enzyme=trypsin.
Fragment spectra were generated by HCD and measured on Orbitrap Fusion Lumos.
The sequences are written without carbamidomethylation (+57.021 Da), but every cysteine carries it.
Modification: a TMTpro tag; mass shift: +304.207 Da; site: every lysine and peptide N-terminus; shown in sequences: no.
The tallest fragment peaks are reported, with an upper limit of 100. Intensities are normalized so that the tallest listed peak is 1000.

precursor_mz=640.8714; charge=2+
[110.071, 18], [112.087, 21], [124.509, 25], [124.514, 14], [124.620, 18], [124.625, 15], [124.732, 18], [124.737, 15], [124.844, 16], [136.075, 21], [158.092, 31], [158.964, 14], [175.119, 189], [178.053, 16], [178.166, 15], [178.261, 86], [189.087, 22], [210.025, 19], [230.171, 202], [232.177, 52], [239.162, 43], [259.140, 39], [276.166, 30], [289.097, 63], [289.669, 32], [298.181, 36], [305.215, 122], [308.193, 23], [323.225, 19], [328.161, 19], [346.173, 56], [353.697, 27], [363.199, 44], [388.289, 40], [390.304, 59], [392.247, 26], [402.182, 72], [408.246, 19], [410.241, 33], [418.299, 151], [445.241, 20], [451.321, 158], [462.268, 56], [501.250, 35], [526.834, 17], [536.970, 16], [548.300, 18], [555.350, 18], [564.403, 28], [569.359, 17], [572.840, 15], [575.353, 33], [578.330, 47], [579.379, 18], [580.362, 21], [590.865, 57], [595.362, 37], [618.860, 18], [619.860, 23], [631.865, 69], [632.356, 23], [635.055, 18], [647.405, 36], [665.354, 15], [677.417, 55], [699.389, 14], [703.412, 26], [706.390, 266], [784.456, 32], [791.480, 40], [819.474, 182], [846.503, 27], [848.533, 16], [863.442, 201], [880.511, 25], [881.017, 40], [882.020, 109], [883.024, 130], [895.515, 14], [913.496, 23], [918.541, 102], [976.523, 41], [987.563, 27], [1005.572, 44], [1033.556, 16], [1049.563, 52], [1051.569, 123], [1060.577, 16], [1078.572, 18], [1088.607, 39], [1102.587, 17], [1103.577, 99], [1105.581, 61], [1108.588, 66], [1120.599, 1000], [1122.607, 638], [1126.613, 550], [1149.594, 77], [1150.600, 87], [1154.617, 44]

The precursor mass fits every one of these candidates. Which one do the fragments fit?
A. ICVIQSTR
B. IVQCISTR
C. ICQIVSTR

Choice C, ICQIVSTR. The counts of b and y ions that match are 9 for A, 7 for B and 13 for C.

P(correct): 0.99
Interpreted peaks: 175.119 = y1, 276.166 = y2, 363.199 = y3, 462.268 = y4, 575.353 = y5, 703.412 = y6, 863.442 = y7, 418.299 = b1, 578.330 = b2, 706.390 = b3, 819.474 = b4, 918.541 = b5, 1005.572 = b6, 158.092 = y1-17, 259.140 = y2-17, 346.173 = y3-17, 445.241 = y4-17, 987.563 = b6-18, 1088.607 = b7-18, 390.304 = a1, 791.480 = a4, 631.865 = parent-18^2, 632.356 = parent-17^2, 402.182 = CQI internal, 501.250 = CQIV internal, 112.087 = R-17 immonium, 305.215 = whole tag